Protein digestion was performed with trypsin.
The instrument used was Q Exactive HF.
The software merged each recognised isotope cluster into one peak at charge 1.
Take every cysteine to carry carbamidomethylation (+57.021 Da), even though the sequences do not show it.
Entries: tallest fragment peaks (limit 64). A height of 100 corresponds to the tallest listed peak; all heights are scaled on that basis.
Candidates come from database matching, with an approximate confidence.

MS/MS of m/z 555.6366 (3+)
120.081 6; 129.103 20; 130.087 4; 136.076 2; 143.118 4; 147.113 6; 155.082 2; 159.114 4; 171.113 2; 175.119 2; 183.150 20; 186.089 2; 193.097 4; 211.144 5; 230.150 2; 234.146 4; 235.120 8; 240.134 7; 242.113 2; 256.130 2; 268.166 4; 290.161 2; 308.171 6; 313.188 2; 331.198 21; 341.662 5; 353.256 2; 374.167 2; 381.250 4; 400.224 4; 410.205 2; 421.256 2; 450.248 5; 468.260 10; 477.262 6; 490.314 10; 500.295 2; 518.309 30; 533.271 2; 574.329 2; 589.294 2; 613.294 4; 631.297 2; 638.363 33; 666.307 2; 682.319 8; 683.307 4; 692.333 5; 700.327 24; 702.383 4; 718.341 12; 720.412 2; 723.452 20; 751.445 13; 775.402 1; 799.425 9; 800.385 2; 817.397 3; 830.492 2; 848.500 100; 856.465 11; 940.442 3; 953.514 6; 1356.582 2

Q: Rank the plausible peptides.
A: EKTSGQSVPIGIHPSK - almost certain

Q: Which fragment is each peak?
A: 129.103 -> y1-H2O; 130.087 -> y1-NH3; 143.118 -> internal-IG-CO; 147.113 -> y1; 171.113 -> internal-IG; 183.150 -> internal-PI-CO; 186.089 -> internal-GQ; 211.144 -> internal-PI; 230.150 -> a2; 234.146 -> y2; 235.120 -> internal-HP; 240.134 -> b2-H2O; 268.166 -> internal-PIG; 308.171 -> internal-GIH; 313.188 -> y3-H2O; 331.198 -> y3; 374.167 -> internal-TSGQ; 381.250 -> internal-PIGI; 421.256 -> internal-IGIH; 450.248 -> y4-H2O; 468.260 -> y4; 518.309 -> internal-PIGIH; 613.294 -> b6-H2O; 631.297 -> b6; 638.363 -> y6; 700.327 -> b7-H2O; 718.341 -> b7; 751.445 -> y7; 800.385 -> b8-NH3; 817.397 -> b8; 830.492 -> y8-H2O; 848.500 -> y8

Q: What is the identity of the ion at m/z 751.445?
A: For m/z 751.445, the assignment is y7: the last 7 residues (IGIHPSK), charge 1+.

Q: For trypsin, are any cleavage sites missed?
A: missed=1; after K2.

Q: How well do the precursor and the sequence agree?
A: Using the theoretical m/z of 555.6371, one obtains an error of -0.8 ppm.